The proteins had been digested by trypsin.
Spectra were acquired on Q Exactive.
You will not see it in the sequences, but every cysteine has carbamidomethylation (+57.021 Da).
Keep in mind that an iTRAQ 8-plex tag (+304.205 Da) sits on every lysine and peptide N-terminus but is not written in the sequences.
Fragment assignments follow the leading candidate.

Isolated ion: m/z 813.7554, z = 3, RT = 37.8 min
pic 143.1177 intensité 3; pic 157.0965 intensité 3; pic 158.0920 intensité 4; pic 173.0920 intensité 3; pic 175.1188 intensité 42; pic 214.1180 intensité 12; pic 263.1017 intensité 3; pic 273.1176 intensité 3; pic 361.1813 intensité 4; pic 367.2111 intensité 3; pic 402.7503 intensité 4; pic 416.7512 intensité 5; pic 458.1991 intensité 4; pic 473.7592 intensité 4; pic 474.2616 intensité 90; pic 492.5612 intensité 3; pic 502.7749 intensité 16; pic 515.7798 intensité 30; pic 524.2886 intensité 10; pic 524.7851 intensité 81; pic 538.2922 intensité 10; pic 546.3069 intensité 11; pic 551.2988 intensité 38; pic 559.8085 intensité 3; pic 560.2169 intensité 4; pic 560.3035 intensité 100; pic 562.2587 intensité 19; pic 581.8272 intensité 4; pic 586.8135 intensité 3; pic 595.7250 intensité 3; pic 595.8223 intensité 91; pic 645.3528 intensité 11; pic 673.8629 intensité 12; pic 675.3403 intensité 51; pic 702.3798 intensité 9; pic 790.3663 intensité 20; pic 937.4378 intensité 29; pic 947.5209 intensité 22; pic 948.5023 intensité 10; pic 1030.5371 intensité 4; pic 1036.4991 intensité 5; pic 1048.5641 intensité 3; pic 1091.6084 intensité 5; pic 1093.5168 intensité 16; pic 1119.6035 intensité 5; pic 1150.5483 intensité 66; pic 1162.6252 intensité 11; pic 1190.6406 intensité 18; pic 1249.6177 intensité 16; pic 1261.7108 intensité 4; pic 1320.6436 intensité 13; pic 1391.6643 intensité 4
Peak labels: nothing assigned
Potential peptides: unknown
Measured neutral mass: 2438.244 Da